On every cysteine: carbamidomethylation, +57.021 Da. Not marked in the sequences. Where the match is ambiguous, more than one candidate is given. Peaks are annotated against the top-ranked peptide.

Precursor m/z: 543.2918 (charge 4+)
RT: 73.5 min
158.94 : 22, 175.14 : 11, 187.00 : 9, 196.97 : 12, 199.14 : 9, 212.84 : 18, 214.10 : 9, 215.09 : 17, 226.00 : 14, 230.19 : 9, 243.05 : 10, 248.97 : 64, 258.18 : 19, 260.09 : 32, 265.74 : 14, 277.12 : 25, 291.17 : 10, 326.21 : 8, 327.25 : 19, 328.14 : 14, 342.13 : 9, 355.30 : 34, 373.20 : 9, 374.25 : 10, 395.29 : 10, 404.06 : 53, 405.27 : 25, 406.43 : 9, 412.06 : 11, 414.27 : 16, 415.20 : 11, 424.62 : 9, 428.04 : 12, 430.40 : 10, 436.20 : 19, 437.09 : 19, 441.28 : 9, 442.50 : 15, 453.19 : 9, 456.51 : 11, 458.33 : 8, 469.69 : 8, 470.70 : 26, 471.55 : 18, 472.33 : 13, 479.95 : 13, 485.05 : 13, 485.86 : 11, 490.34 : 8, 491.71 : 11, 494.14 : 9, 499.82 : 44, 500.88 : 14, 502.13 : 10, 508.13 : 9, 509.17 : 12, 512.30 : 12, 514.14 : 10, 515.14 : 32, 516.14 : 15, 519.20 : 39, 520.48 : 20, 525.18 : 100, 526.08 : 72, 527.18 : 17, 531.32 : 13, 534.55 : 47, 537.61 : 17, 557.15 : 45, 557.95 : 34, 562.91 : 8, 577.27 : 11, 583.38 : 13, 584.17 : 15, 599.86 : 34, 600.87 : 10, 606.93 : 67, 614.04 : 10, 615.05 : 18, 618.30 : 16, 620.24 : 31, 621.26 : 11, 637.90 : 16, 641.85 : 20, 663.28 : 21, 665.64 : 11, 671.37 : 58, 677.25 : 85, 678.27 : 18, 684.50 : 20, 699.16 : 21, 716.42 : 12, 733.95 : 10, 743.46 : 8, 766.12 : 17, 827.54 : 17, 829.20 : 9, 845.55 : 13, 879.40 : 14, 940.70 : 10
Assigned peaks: y3 = 291.17, y4 = 404.06, y5 = 519.20, y6 = 620.24, y10++ = 557.15, y11++ = 606.93, y12++ = 663.28, y16+++ = 599.86, y18+++ = 671.37, b2 = 158.94, b3 = 260.09, b4 = 373.20, b17++ = 940.70, y5-NH3 = 502.13, y2-NH3 or b4++ = 187.00, y6 iso1 = 621.26
Proposed peptide: TGTLTQDKIVLENHTDISGK
Match probability: 99%
Mods: none | Formula: C92H156N26O34 | Theoretical neutral mass: 2169.1277 Da | Share of listed intensity explained: 23% | Bond coverage: 10 of 19 | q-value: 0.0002 | Species: Escherichia coli | Measured neutral mass: 2169.138 Da | Residues whose order the peaks leave open: T1-G2, T5-K8, L11-H14, S18-K20

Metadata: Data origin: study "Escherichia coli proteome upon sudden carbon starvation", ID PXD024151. The sample comes from Escherichia coli. Recorded for this sample: material: cells. Digested with trypsin. The measurements used LTQ Orbitrap Elite as the mass spectrometer and CID for fragmentation. Fragment tolerance: 0.5 m/z.